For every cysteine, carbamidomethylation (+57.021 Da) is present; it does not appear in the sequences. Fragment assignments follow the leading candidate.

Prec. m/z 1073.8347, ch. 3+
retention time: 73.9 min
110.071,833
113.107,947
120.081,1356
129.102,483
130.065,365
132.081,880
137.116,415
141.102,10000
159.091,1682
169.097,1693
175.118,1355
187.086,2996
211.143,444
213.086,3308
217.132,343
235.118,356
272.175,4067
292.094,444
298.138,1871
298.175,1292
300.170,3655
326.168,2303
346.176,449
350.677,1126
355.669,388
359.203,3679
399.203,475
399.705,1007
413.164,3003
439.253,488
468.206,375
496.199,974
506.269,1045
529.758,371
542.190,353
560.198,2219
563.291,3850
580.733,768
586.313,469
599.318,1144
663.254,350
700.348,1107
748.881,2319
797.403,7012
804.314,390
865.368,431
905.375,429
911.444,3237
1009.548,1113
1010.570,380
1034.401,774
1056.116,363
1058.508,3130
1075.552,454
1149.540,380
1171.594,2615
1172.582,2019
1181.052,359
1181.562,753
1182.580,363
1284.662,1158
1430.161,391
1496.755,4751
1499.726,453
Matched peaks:
m/z 175.118: y1 +R
m/z 359.203: y3 +PS
m/z 506.269: y4 +F
m/z 563.291: y5 +G
m/z 700.348: y6 +H
m/z 350.677: y6 2+
m/z 797.403: y7 +P
m/z 399.203: y7 2+
m/z 911.444: y8 +N
m/z 1058.508: y9 +F
m/z 529.758: y9 2+
m/z 1171.594: y10 +L
m/z 1284.662: y11 +I
m/z 1496.755: y13 +PD
m/z 748.881: y13 2+
m/z 1181.052: y21 2+
m/z 300.170: b2 +LW
m/z 272.175: a2
m/z 141.102: internal PA-CO
m/z 169.097: internal PA
m/z 213.086: internal PD
m/z 235.118: internal PH
m/z 292.094: internal SGM[+15.9949]
m/z 298.138: internal PAE
m/z 326.168: internal PDI
m/z 346.176: internal PFT
m/z 413.164: internal PAED
m/z 439.253: internal PDIL
m/z 560.198: internal PAEDM[+15.9949]
m/z 110.071: imm(H)
m/z 120.081: imm(F)
m/z 159.091: imm(W)
m/z 1181.562: y21 2+ isotope
Top hit: LWPAEDM[+15.9949]PFTESGM[+15.9949]VPDILFNPHGFPSR (0.90)
Monoisotopic mass: 3218.4841 Da
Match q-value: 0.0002
Protein's organism: Homo sapiens
Precursor neutral mass: 3218.482 Da
Residues the ladder does not order: L1-W2, P3-M7, P8-V15, P16-D17, P26-S27

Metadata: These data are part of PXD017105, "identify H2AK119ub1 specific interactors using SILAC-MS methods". Sampled organism(s): Homo sapiens. Recorded for this sample: strain: HEK293T; material: nuclear extract pull-down; extract: mononucleosome pull-down, in-gel digest; bait: H2AK119ub1 mononucleosome and unmodified H2A mononucleosome mixed. Digestion: trypsin. The peptide ions were fragmented by HCD; the mass spectrometer was Q Exactive.